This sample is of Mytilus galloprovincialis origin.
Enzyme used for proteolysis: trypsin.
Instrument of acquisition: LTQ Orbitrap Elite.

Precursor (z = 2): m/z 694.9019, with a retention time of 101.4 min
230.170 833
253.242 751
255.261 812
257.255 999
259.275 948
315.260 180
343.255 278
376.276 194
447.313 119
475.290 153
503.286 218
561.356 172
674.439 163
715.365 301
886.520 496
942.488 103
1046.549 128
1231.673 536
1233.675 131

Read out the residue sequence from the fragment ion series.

Charge 2+ and m/z 694.9019 put the neutral mass of the precursor at 1387.789 Da.

y series, read from the C-terminus, beginning at water plus a proton (19.018):
y1 376.276: +357.258 = K(+229.16)
y2 447.313: +71.037 = A
y3 561.356: +114.043 = N
y4 674.439: +113.083 = L/I
y6 886.520: +212.081 = possibly D + P
y7 1046.549: +160.029 = C(+57.02)
Gap from the last y ion to MH+: 342.25 = L/I with the terminal +229.16

From the N-terminus, the b series, with one proton (1.007) as its origin:
b1 343.255: +342.248 = L/I with the terminal +229.16
b2 503.286: +160.031 = C(+57.02)
b4 715.365: +212.079 = possibly D + P
b6 942.488: +227.123 = possibly A + R, or L/I + N, or Q + V
Last b ion to MH+ minus water: 428.30 = possibly A + K(+229.16)

So far the sequence reads [TMT6plex]-LC[Carbamidomethyl]<212.079>LNAK[TMT6plex], with masses in place of the unread parts. L stands for leucine or isoleucine, which have the same mass.

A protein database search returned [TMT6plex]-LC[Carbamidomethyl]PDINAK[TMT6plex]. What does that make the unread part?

PD accounts for the 212.079 gap (calc. 212.080).
Total: 1387.790 Da calculated, 1387.789 Da from the precursor.

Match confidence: 99%
Assigned peaks:
376.28,y1
447.31,y2
561.36,y3
674.44,y4
886.52,y6
1046.55,y7
343.26,b1
503.29,b2
715.37,b4
942.49,b6
315.26,a1
475.29,a2
230.17,tag ion